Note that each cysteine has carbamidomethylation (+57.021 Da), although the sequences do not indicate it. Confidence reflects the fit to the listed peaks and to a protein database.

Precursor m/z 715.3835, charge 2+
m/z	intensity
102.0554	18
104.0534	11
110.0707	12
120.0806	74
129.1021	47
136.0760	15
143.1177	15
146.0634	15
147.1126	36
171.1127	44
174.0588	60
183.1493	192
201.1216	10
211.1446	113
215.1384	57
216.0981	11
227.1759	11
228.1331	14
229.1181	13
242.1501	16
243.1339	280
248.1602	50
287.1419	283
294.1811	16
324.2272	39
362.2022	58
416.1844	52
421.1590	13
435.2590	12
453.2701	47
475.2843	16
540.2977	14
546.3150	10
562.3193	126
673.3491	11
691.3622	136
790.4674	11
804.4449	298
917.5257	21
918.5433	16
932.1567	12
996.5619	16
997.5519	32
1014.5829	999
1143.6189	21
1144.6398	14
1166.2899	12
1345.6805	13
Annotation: 147.1126 y1, 248.1602 y2, 362.2022 y3, 475.2843 y4, 562.3193 y5, 691.3622 y6, 804.4449 y7, 917.5257 y8, 1014.5829 y9, 1143.6189 y10, 174.0588 b1, 287.1419 b2, 416.1844 b3, 129.1021 y1-18, 673.3491 y6-18, 996.5619 y9-18, 997.5519 y9-17, 146.0634 a1, 183.1493 int(PI-28), 201.1216 int(SL), 211.1446 int(PI), 215.1384 int(LE-28), 216.0981 int(NT), 227.1759 int(IL), 228.1331 int(LN), 243.1339 int(LE), 324.2272 int(PIL), 453.2701 int(LEPI), 102.0554 immonium E, 104.0534 immonium M
Top hit: [Acetyl]-MLEPILESLNTK (prob. 99%)
Modified residues: acetylation on the N-terminus
Molecular formula: C63H108N14O21S
Monoisotopic mass: 1428.7534 Da
Precursor mass error: -0.7 ppm
Intensity explained: 90%
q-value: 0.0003
Measured neutral mass: 1428.752 Da
Order not shown by the fragments: none

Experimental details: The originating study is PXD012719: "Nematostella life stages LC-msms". Sample species: Nematostella vectensis. The protein sample was treated with trypsin for digestion. The mass spectrometer used for acquisition was Q Exactive. Fragment m/z values are singly charged equivalents where a charge could be assigned, and as recorded otherwise.